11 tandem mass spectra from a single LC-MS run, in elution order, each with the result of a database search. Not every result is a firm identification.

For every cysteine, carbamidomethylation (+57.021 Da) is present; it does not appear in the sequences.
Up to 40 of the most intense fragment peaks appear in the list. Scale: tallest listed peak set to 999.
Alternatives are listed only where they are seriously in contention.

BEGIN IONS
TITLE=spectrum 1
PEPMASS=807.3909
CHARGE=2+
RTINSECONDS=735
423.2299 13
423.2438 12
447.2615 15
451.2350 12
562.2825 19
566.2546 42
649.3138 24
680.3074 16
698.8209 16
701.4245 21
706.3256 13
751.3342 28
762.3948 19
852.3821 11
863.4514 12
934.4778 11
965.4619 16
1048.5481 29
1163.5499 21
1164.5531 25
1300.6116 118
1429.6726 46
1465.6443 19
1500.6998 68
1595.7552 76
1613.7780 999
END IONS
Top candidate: IAEHDNATLSDQTAK, confident, 99%
Protein's organism: Brucella abortus
Ion assignments: 423.2299 is y8-H2O++, 447.2615 is y4, 451.2350 is b4, 562.2825 is y5, 566.2546 is b5, 649.3138 is y6, 680.3074 is b6, 698.8209 is b13++, 706.3256 is y13-H2O++, 751.3342 is b7, 762.3948 is y7, 852.3821 is b8, 863.4514 is y8, 934.4778 is y9, 965.4619 is b9, 1163.5499 is y11, 1164.5531 is y11 M+1, 1300.6116 is y12, 1429.6726 is y13, 1500.6998 is y14, 1613.7780 is parent

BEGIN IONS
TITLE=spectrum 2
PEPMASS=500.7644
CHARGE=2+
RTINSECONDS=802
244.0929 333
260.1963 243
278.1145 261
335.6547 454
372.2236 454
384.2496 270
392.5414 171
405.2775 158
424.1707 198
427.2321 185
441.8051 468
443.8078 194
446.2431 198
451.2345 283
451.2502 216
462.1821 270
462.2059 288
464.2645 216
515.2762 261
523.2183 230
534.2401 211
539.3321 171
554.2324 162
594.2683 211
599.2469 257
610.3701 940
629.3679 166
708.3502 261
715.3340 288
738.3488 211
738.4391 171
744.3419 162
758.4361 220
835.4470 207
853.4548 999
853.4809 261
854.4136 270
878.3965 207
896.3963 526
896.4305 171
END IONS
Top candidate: FN(deam)QAHAALK, confident, 98%
Protein's organism: Brucella abortus
Ion assignments: 260.1963 is y2, 335.6547 is b6++, 427.2321 is y8++, 462.2059 is b4, 539.3321 is y5, 599.2469 is b5, 610.3701 is y6, 738.4391 is y7, 853.4548 is y8, 854.4136 is b8

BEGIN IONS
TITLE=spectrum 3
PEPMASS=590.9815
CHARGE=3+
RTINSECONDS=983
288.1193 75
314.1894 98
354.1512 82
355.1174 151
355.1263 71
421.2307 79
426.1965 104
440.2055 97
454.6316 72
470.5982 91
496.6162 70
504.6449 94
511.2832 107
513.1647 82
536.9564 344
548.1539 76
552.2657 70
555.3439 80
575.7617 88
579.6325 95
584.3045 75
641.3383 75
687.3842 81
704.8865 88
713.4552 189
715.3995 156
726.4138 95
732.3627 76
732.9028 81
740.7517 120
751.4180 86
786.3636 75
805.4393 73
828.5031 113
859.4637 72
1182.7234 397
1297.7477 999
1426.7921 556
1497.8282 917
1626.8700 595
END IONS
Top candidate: GSEAEN(deam)GAVKNPDKIIK, possible, 40%
Ion assignments: 288.1193 is int(SEA), 713.4552 is y6, 1182.7234 is y11, 1297.7477 is y12, 1426.7921 is y13, 1497.8282 is y14, 1626.8700 is y15

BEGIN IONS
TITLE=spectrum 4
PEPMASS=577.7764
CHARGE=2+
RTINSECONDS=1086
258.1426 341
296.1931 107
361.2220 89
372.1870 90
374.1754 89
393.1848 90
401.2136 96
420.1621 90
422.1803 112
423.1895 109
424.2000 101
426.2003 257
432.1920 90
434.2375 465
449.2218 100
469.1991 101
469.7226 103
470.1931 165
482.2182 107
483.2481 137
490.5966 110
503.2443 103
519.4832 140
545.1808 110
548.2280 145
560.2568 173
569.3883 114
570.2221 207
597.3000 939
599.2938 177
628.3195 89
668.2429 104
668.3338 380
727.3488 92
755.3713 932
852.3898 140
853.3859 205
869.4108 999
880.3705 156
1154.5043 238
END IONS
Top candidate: N(deam)GINSAYTTGR, probable, 95%
Protein's organism: Brucella abortus
Ion assignments: 258.1426 is a3, 372.1870 is int(GINS), 423.1895 is int(SAYT), 426.2003 is y8-H2O++, 434.2375 is y4, 469.1991 is b5-H2O, 470.1931 is b5-NH3, 597.3000 is y5, 668.3338 is y6, 755.3713 is y7, 852.3898 is y8-NH3, 869.4108 is y8

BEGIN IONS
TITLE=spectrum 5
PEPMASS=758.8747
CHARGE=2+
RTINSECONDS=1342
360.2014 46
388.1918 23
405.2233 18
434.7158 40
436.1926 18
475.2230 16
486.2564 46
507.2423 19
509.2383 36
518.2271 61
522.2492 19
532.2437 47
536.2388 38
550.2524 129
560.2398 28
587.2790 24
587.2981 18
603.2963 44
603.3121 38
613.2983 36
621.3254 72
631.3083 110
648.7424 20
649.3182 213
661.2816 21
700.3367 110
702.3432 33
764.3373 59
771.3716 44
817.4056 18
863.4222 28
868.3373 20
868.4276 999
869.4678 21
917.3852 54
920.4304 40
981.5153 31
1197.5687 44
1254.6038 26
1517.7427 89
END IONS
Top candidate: VYGDTIPAPQN(deam)GQR, confident, 98%
Protein's organism: Brucella abortus
Ion assignments: 360.2014 is y3, 434.7158 is y8++, 475.2230 is y4, 509.2383 is int(PAPQN(deam)), 518.2271 is b5-H2O, 536.2388 is b5, 621.3254 is a6, 631.3083 is b6-H2O, 649.3182 is b6, 700.3367 is y6, 771.3716 is y7, 817.4056 is b8, 868.4276 is y8, 981.5153 is y9, 1197.5687 is y11, 1254.6038 is y12

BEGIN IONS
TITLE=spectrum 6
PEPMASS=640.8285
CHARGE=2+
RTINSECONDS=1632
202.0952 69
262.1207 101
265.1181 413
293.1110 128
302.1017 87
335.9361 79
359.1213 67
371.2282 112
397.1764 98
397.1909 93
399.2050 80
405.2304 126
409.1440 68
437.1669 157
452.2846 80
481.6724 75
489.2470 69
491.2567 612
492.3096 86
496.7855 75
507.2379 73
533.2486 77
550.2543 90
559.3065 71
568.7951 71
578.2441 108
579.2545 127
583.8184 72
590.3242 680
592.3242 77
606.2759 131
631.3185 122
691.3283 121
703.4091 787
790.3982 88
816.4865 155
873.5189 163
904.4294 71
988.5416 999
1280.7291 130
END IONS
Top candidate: YEN(deam)GILVSGATR, confident, 99%
Protein's organism: Brucella abortus
Ion assignments: 265.1181 is a2, 293.1110 is b2, 491.2567 is y5, 550.2543 is a5, 578.2441 is b5, 590.3242 is y6, 691.3283 is b6, 703.4091 is y7, 790.3982 is b7, 816.4865 is y8, 873.5189 is y9, 988.5416 is y10

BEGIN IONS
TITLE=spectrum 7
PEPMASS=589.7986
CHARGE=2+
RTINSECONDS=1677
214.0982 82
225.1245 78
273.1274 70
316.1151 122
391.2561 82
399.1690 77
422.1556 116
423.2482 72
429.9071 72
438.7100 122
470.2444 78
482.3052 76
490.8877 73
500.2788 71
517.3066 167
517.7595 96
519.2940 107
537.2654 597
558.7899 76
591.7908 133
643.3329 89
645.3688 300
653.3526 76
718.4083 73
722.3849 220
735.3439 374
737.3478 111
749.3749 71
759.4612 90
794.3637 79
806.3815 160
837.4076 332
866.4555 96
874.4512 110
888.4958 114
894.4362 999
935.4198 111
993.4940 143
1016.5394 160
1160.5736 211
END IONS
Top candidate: GGAVGN(deam)GFEITR, likely, 80%
Ion assignments: 438.7100 is y8-H2O++, 500.2788 is y4-H2O, 722.3849 is y6, 837.4076 is y7, 894.4362 is y8, 993.4940 is y9

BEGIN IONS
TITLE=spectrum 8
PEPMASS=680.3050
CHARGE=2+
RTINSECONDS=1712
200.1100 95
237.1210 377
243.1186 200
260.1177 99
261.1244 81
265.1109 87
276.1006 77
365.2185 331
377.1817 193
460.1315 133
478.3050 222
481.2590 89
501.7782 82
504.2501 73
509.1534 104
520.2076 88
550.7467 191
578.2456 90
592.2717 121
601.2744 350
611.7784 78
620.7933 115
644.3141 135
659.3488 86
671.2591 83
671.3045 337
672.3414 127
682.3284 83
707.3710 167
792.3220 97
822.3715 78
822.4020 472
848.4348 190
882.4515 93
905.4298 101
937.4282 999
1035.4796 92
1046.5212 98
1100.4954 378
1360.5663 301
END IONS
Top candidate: SATYDDNN(deam)IFAK, possible, 60%; else SATYDDN(deam)NIFAK, unlikely, 35%
Protein's organism: Brucella abortus
Ion assignments under the best match: 365.2185 is y3, 460.1315 is int(DDNN(deam)), 478.3050 is y4, 520.2076 is b5-H2O, 550.7467 is y9++, 592.2717 is y10-H2O++, 601.2744 is y10++, 671.3045 is parent-H2O++, 707.3710 is y6, 822.4020 is y7, 937.4282 is y8, 1100.4954 is y9

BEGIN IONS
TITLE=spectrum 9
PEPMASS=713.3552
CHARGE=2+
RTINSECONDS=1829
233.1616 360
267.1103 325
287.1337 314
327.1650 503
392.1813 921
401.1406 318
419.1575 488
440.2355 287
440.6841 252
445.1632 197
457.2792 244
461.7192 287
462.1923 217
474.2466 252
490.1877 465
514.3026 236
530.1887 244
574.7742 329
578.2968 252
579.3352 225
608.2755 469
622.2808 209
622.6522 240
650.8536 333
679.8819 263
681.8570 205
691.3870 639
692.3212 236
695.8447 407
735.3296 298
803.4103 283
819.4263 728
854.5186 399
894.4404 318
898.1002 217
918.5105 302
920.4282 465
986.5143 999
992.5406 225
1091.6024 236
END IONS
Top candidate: N(deam)GYTAVQLGVGM(ox)AK, likely, 70%
Ion assignments: 419.1575 is b4-H2O, 457.2792 is y5-CH4SO, 490.1877 is b5-H2O, 514.3026 is y6-CH4SO, 578.2968 is y6, 691.3870 is y7, 735.3296 is b7, 819.4263 is y8, 918.5105 is y9

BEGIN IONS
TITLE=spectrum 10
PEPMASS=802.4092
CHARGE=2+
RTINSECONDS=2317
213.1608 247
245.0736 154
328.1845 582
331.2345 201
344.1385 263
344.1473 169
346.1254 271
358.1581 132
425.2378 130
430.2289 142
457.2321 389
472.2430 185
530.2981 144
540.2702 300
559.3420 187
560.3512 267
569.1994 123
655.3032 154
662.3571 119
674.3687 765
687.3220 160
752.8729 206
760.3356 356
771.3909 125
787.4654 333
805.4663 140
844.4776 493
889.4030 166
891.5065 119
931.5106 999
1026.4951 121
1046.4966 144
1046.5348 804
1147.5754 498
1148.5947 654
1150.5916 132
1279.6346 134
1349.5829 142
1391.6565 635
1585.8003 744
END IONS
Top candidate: VLDETDSGLDIDALK, confident, 99%
Protein's organism: Brucella abortus
Ion assignments: 213.1608 is b2, 328.1845 is b3, 331.2345 is y3, 344.1473 is int(DID), 346.1254 is int(DET), 358.1581 is int(LDE), 457.2321 is b4, 540.2702 is b5-H2O, 559.3420 is y5, 655.3032 is b6-H2O, 674.3687 is y6, 687.3220 is y13-H2O++, 752.8729 is y14++, 760.3356 is b7, 787.4654 is y7, 844.4776 is y8, 931.5106 is y9, 1046.5348 is y10, 1147.5754 is y11, 1391.6565 is y13

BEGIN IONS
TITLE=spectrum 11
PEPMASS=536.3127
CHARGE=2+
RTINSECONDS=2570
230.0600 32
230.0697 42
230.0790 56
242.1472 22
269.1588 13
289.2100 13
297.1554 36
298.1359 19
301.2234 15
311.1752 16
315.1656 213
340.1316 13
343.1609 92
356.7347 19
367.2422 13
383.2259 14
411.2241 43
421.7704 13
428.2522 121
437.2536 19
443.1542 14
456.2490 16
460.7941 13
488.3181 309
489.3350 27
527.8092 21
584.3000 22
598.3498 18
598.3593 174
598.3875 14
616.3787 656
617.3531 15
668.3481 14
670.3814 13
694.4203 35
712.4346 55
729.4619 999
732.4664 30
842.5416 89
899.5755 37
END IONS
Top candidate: N(deam)GGILQTVLR, confident, 98%
Protein's organism: Brucella abortus
Ion assignments: 230.0790 is b3, 315.1656 is a4, 343.1609 is b4, 421.7704 is y7++, 428.2522 is a5, 456.2490 is b5, 488.3181 is y4, 584.3000 is b6, 598.3593 is y5-H2O, 616.3787 is y5, 712.4346 is y6-NH3, 729.4619 is y6, 842.5416 is y7, 899.5755 is y8

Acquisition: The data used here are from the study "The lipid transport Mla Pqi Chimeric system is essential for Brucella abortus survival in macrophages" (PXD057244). The biological source of the sample is Brucella abortus. Conditions of this sample: material: cell lysate; extract: Strep-tag affinity pull-down of MpcA (MagStrep XT beads). The protein sample was treated with trypsin for digestion. The measurements were made on timsTOF Pro.